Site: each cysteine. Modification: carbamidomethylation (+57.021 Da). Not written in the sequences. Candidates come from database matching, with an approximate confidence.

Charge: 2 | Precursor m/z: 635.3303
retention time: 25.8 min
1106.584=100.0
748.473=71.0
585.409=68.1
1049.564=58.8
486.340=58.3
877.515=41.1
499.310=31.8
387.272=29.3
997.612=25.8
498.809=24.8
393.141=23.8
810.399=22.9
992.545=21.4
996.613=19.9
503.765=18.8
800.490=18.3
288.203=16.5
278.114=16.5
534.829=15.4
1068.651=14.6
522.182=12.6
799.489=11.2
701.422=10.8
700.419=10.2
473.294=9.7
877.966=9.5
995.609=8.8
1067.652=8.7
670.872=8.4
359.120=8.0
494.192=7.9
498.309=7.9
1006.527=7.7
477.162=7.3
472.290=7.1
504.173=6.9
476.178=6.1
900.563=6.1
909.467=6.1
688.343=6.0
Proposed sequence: YGGDEYVVVLR 99%
Chemical formula: C58H88N14O18 | Theoretical neutral mass: 1268.6401 Da | Precursor error: +4.7 ppm | Share of listed intensity explained: 63% | Cleavages seen: 9 of 10 | Protein: diguanylate cyclase (MXAN_4463, Q1D3Y9) | Observed mass: 1268.646 Da | Residues whose order the peaks leave open: L10-R11
Assignments:
1106.584=100.0 "y10+"
748.473=71.0 "y6+"
585.409=68.1 "y5+"
1049.564=58.8 "y9+"
486.340=58.3 "y4+"
877.515=41.1 "y7+"
499.310=31.8 "none"
387.272=29.3 "y3+"
997.612=25.8 "none"
498.809=24.8 "none"
393.141=23.8 "b4+"
810.399=22.9 "none"
992.545=21.4 "y8+"
996.613=19.9 "none"
503.765=18.8 "none"
800.490=18.3 "none"
288.203=16.5 "y2+"
278.114=16.5 "b3+"
534.829=15.4 "none"
1068.651=14.6 "none"
522.182=12.6 "b5+"
799.489=11.2 "none"
701.422=10.8 "none"
700.419=10.2 "none"
473.294=9.7 "none"
877.966=9.5 "none"
995.609=8.8 "none"
1067.652=8.7 "none"
670.872=8.4 "none"
359.120=8.0 "int GGDE"
494.192=7.9 "a5+"
498.309=7.9 "none"
1006.527=7.7 "none"
477.162=7.3 "none"
472.290=7.1 "none"
504.173=6.9 "b5-H2O+"
476.178=6.1 "none"
900.563=6.1 "none"
909.467=6.1 "none"
688.343=6.0 "none"

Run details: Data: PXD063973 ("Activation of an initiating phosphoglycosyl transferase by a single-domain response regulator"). This sample is of Myxococcus xanthus DK 1622 origin. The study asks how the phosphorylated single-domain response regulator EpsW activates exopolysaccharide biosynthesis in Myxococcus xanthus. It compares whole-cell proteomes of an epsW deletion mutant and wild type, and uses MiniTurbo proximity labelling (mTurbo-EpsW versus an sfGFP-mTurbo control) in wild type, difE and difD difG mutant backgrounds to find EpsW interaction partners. The sample: strain: DK1622 background; material: cells. The protein sample was treated with trypsin for digestion. Instrument: Orbitrap Exploris 480; fragmentation: HCD.